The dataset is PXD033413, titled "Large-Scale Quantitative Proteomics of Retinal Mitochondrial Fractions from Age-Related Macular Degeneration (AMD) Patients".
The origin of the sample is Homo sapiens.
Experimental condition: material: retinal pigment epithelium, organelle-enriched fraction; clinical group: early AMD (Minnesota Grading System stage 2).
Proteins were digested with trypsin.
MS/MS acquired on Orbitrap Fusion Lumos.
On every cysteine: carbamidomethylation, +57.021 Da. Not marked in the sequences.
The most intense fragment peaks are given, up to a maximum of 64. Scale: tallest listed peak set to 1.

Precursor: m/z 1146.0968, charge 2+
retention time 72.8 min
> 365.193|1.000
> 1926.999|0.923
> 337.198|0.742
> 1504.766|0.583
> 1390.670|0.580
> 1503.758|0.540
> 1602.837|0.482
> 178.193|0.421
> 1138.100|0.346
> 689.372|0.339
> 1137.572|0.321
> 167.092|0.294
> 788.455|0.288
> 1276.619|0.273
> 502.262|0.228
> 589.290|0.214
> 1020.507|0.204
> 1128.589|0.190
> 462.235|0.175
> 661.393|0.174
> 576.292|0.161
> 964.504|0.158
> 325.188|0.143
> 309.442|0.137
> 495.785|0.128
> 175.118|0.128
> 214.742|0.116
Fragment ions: 175.118 [y1+ +R], 502.262 [y4+ +PTE], 589.290 [y5+ +S], 1020.507 [y9+], 1276.619 [y12+ +NAA], 1390.670 [y13+ +N], 1503.758 [y14+ +I], 1602.837 [y15+ +V], 1926.999 [y18+ +PNI], 365.193 [b4+], 576.292 [b6+ +PN], 689.372 [b7+ +I], 788.455 [b8+ +V], 337.198 [a4+], 1137.572 [parent-NH3++], 325.188 [internal PNI], 462.235 [internal NFIS], 1504.766 [y14+ 13C]
Best hit: VAGHPNIVINNAAGNFISPTER
Confidence: 0.90
Alternative assignments: none found
Modified residues: none; Formula: C100H159N31O31; Calculated mass: 2290.1818 Da; Intensity explained: 79%; Cleavages seen: 10 of 21; Species: Homo sapiens; Measured neutral mass: 2290.179 Da; Stretches of unproven order: V1-H4, P5-N6, N11-A13, G14-I17, P19-E21